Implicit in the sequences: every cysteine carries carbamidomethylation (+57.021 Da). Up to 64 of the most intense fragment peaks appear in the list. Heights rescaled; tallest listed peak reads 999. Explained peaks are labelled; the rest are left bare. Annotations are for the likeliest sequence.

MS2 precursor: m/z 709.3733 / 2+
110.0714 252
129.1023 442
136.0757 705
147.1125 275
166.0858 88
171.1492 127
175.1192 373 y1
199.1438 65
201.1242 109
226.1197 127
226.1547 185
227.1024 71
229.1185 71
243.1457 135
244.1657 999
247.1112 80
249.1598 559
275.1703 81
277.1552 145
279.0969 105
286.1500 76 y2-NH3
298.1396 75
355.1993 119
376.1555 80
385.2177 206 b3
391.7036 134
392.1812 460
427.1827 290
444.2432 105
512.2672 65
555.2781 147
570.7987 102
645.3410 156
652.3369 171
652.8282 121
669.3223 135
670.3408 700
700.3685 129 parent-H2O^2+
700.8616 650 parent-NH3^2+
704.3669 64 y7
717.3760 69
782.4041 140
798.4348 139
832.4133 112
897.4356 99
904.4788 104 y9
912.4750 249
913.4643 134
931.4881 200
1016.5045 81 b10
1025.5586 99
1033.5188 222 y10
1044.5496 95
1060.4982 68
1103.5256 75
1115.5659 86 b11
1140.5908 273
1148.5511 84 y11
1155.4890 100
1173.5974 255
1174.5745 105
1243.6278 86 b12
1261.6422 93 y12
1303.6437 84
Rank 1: RLDESLSAGSVQR
Posterior probability: 99%
PTMs: none
Calculated mass: 1416.7321 Da
Precursor error: -0.0 ppm
Matched intensity: 19%
Cleavages seen: 8 of 12
Stretches of unproven order: S5-L6, S7-S10
Likely also present: IYDLNKPEAEPK (2+), giving 147.1125: y1; 244.1657: y2; 277.1552: b2; 392.1812: b3; 444.2432: y4; 670.3408: y6; 798.4348: y7; 912.4750: y8; 1025.5586: y9; 1140.5908: y10; 1303.6437: y11

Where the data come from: Organism: Homo sapiens. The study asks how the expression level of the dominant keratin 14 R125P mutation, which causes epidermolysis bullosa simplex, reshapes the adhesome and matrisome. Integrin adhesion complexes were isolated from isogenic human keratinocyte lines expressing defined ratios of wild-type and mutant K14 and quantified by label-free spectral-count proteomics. Sample conditions: material: integrin adhesion complexes from keratinocytes; time: 72 h culture; extract: DTBP-crosslinked integrin adhesion complex isolation, in-gel trypsin digestion. Proteins were subjected to digestion with trypsin. The measurements were made on Q Exactive HF.